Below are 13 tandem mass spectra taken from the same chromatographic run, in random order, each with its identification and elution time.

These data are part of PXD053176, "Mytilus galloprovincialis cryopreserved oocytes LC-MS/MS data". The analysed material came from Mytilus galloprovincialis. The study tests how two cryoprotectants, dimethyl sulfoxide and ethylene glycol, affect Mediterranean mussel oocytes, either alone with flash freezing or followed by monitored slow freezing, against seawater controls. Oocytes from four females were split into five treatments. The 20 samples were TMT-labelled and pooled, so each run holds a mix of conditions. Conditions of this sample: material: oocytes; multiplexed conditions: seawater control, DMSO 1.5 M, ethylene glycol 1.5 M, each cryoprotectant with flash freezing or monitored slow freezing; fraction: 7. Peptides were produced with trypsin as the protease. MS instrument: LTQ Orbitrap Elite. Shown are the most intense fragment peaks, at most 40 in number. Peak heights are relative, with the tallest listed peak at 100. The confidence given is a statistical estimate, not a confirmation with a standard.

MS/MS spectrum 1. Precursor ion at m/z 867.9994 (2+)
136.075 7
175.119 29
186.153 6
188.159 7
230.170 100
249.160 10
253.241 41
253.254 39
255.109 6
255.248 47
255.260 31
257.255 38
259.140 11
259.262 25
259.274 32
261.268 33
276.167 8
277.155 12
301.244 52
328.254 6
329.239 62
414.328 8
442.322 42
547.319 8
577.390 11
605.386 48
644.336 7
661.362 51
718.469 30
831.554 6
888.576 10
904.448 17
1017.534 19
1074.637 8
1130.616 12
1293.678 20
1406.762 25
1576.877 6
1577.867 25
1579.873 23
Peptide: [+229.1629]-VLYLLGADNGTITR
ID confidence: secure
Runners-up: none close
Ions assigned: whole tag 230.170; b1 329.239; a1 301.244; y6 661.362; b3 605.386; b2 442.322; b4 718.469; y1 175.119; y13 1406.762; y12 1293.678; y10 1017.534; y9 904.448; y11 1130.616; int(LY) 277.155; y2-NH3 259.140; a3 577.390; int(LY-CO) 249.160; b6 888.576; y2 276.167; y5 547.319; b8 1074.637; a2 414.328; imm. Y 136.075; y6-NH3 644.336; b5 831.554
tR = 153.3 min

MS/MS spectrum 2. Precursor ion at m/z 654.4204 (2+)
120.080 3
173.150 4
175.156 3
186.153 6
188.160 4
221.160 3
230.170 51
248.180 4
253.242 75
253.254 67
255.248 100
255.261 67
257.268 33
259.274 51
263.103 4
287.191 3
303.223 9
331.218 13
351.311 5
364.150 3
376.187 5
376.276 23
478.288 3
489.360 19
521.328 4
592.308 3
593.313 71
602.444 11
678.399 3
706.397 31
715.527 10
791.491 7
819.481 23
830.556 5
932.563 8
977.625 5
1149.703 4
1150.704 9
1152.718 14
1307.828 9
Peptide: [+229.1629]-TFDLLIK[+229.1629]
ID confidence: probable
Runners-up: none close
Ions assigned: b3 593.313; whole tag 230.170; b4 706.397; y1 376.276; b5 819.481; y2 489.360; b1 331.218; y3 602.444; y4 715.527; a1 303.223; parent 1307.828; b6 932.563; a5 791.491; y6 977.625; y5 830.556; int(FDL) 376.187; b2 478.288; imm. F 120.080; a4 678.399
tR = 146.2 min

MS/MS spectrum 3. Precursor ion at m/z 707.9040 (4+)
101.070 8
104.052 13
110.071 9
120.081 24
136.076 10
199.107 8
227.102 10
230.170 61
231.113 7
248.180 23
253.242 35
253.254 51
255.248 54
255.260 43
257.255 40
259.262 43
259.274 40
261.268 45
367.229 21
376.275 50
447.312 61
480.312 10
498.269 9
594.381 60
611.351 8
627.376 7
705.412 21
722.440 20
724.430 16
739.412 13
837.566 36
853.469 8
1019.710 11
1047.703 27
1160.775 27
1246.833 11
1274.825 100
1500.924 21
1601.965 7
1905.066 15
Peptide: [+229.1629]-HLK[+229.1629]PLINPETTSDAMQFAK[+229.1629]
ID confidence: secure
Runners-up: none close
Ions assigned: b7 1274.825; whole tag 230.170; y2 447.312; y3 594.381; y1 376.275; b3 837.566; b5 1047.703; b6 1160.775; imm. F 120.081; b1 367.229; y4-NH3 705.412; b9 1500.924; y4 722.440; b13 1905.066; imm. M 104.052; a7 1246.833; a5 1019.710; int(PE) 227.102; b2 480.312; imm. H 110.071; y5 853.469; int(PE-CO) 199.107; imm. Q 101.070; b10 1601.965
tR = 122.3 min

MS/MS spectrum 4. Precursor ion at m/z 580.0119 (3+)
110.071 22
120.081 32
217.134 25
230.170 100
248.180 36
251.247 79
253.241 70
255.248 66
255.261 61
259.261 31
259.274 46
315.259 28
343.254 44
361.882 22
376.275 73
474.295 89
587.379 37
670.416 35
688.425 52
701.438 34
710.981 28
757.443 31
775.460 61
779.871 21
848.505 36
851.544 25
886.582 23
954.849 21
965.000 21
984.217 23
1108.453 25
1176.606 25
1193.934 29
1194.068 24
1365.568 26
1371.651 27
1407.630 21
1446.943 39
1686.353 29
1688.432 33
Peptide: [+229.1629]-LMLTSPFETIK[+229.1629]
ID confidence: secure
Runners-up: none close
Ions assigned: whole tag 230.170; b2 474.295; y1 376.275; b5 775.460; b4 688.425; b1 343.254; b3 587.379; y5-H2O 848.505; b4-H2O 670.416; y4-H2O 701.438; imm. F 120.081; b5-H2O 757.443; a1 315.259
tR = 161.2 min

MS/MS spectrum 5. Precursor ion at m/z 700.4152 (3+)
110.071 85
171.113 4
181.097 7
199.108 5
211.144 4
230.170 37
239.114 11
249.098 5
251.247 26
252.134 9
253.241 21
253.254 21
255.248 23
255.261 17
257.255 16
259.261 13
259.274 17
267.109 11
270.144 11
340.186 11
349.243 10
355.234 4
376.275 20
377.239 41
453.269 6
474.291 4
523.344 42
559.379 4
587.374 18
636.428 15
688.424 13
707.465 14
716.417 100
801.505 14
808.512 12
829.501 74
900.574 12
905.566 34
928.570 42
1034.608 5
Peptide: [+229.1629]-FPLELVHEPTAIFK[+229.1629]
ID confidence: secure
Runners-up: none close
Ions assigned: b4 716.417; imm. H 110.071; b5 829.501; b6 928.570; y2 523.344; b1 377.239; whole tag 230.170; y6 905.566; y1 376.275; b3 587.374; y3 636.428; a5 801.505; y4 707.465; a4 688.424; a6 900.574; y5 808.512; int(PLE) 340.186; int(HE) 267.109; int(HE-CO) 239.114; int(PTA) 270.144; a1 349.243; int(PTA-H2O) 252.134; int(PT-H2O) 181.097; int(PLEL) 453.269; int(PT) 199.108; y7 1034.608; int(HE-H2O) 249.098; b2 474.291; a3 559.379; int(PT-CO) 171.113; int(PL) 211.144
tR = 161.4 min

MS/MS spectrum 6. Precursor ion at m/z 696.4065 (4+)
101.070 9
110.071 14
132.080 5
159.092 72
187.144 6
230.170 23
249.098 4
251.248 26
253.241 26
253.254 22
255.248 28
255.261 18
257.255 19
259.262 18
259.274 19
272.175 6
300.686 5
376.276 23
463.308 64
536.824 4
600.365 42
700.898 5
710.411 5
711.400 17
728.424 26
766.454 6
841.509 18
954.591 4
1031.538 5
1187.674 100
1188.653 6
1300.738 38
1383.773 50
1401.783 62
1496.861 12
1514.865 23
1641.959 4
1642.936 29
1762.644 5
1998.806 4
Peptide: [+229.1629]-EK[+229.1629]ENIDITLQWLIQHSK[+229.1629]
ID confidence: secure
Runners-up: none close
Ions assigned: b6 1187.674; imm. W 159.092; y2 463.308; b8 1401.783; b8-H2O 1383.773; y3 600.365; b7 1300.738; b10 1642.936; y4 728.424; y1 376.276; whole tag 230.170; y5 841.509; y4-NH3 711.400; imm. H 110.071; b9-H2O 1496.861; imm. Q 101.070; y3²⁺ 300.686; y4-H2O 710.411; b5²⁺ 536.824; y6 954.591
tR = 160.4 min

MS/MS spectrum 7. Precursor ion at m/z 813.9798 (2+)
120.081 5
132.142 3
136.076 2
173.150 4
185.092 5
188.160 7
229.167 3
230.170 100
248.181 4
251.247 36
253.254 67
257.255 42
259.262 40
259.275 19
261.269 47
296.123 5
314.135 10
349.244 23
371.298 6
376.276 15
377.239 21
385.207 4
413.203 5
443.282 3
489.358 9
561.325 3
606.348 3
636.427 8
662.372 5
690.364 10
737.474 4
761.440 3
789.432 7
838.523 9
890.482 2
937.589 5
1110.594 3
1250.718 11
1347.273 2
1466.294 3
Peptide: [+229.1629]-FPSEVTTFIK[+229.1629]
ID confidence: secure
Runners-up: none close
Ions assigned: whole tag 230.170; a1 349.244; b1 377.239; y1 376.276; y9 1250.718; b4 690.364; int(PSE) 314.135; y2 489.358; y5 838.523; y3 636.427; b5 789.432; int(PSE-H2O) 296.123; int(PSEV) 413.203; a4 662.372; y6 937.589; imm. F 120.081; y4 737.474; b3 561.325; a5 761.440; b6 890.482
tR = 148.1 min

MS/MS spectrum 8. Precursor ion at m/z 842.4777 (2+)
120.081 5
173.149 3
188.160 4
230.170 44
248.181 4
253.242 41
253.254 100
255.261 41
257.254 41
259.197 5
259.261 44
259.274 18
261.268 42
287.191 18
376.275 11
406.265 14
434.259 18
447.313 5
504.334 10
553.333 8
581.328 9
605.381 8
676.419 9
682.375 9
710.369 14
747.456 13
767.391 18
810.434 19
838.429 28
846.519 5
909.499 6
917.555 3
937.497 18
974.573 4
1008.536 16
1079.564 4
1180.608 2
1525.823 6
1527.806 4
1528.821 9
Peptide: [+229.1629]-GFFEGAVAATGAK[+229.1629]
ID confidence: secure
Runners-up: none close
Ions assigned: whole tag 230.170; b6 838.429; a6 810.434; b2 434.259; b1 287.191; b5 767.391; b7 937.497; b8 1008.536; b4 710.369; a2 406.265; y6 747.456; y1 376.275; y3 504.334; b3 581.328; y5 676.419; a4 682.375; y4 605.381; a3 553.333; a7 909.499; imm. F 120.081; y7 846.519; y2 447.313; a1 259.197; b9 1079.564; y9 974.573; y8 917.555; b10 1180.608
tR = 126.9 min

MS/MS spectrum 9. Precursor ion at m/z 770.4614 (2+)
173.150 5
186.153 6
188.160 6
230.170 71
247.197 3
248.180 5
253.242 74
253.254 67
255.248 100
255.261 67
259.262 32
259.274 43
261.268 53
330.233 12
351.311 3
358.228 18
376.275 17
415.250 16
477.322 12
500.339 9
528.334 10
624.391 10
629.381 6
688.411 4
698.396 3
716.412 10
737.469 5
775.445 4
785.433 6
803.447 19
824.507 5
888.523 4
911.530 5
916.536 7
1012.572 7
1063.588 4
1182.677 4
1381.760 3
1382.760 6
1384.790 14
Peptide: [+229.1629]-QGLTSSLFTK[+229.1629]
ID confidence: secure
Runners-up: none close
Ions assigned: whole tag 230.170; b6 803.447; b1 358.228; y1 376.275; b2 415.250; y2 477.322; a1 330.233; y3 624.391; b5 716.412; b3 528.334; a3 500.339; b7 916.536; b4 629.381; b6-H2O 785.433; y5 824.507; y6 911.530; y4 737.469; a6 775.445; b8 1063.588; b5-H2O 698.396
tR = 123.6 min

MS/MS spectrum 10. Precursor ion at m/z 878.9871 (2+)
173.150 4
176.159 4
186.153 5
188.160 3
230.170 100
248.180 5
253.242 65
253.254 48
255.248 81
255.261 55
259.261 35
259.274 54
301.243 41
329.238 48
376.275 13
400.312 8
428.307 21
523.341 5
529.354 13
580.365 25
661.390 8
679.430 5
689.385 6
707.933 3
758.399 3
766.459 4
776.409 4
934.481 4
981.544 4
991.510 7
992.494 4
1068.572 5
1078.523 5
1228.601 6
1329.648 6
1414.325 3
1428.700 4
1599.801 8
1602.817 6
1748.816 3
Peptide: [+229.1629]-VVTC[+57.0215]STGGSVGFK[+229.1629]
ID confidence: secure
Runners-up: none close
Ions assigned: whole tag 230.170; b1 329.238; a1 301.243; y3 580.365; b2 428.307; b3 529.354; y1 376.275; a4 661.390; a2 400.312; b8 991.510; b4 689.385; y10 1228.601; y11 1329.648; y4 679.430; b9 1078.523; y9 1068.572; y2 523.341; y8 981.544; b7 934.481; y12 1428.700; b5 776.409; y5 766.459; b5-H2O 758.399
tR = 102.6 min

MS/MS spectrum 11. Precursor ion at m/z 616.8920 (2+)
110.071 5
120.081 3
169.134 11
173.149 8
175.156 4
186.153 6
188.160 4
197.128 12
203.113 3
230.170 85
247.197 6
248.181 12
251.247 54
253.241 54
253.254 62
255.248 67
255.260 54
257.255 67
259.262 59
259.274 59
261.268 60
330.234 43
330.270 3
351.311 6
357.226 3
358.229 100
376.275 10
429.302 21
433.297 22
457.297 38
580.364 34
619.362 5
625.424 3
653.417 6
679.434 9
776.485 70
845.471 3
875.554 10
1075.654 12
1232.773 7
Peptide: [+229.1629]-QVPVFGK[+229.1629]
ID confidence: secure
Runners-up: none close
Ions assigned: b1 358.229; whole tag 230.170; y5 776.485; a1 330.234; b2 457.297; y3 580.364; y2 433.297; a2 429.302; y1 376.275; y6 875.554; y4 679.434; parent 1232.773; b4 653.417; imm. F 120.081; a4 625.424
tR = 106.8 min

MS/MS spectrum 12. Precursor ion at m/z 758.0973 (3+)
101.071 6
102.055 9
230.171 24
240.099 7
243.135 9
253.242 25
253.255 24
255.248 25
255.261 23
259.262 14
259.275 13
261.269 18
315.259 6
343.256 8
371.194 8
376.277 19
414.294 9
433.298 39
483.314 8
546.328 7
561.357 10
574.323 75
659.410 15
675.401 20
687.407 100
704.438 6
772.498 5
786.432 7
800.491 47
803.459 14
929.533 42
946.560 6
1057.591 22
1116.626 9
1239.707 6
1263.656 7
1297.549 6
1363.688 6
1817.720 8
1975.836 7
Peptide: [+229.1629]-LAC[+57.0215]IIEQVAELQNQGK[+229.1629]
ID confidence: secure
Runners-up: none close
Ions assigned: b4 687.407; b3 574.323; b5 800.491; b6 929.533; y2 433.298; whole tag 230.171; b7 1057.591; y4 675.401; y1 376.277; a4 659.410; y5 803.459; y3 561.357; b2 414.294; y8 1116.626; imm. E 102.055; int(IE) 243.135; b1 343.256; int(IEQ) 371.194; a3 546.328; y5-NH3 786.432; a1 315.259; imm. Q 101.071; a5 772.498
tR = 187.6 min

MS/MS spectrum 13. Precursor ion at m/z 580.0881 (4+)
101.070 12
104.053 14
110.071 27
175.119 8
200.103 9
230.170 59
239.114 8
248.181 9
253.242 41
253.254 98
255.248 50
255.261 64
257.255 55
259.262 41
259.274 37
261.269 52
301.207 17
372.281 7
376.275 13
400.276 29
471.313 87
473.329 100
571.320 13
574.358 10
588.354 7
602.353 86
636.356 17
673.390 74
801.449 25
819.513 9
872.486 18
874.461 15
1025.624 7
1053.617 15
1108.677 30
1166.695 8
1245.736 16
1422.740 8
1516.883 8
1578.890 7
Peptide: [+229.1629]-AVAMAQAVTHYK[+229.1629]DPK[+229.1629]
ID confidence: secure
Runners-up: none close
Ions assigned: y2 473.329; b3 471.313; b4 602.353; b5 673.390; whole tag 230.170; y5 1108.677; b2 400.276; imm. H 110.071; b6 801.449; b7 872.486; b1 301.207; int(YK[+229.1629]D) 636.356; y6 1245.736; imm. M 104.053; y1 376.275; imm. Q 101.070; a4 574.358; int(AQ) 200.103; int(TH) 239.114; y9 1516.883; y3 588.354; a2 372.281
tR = 103.1 min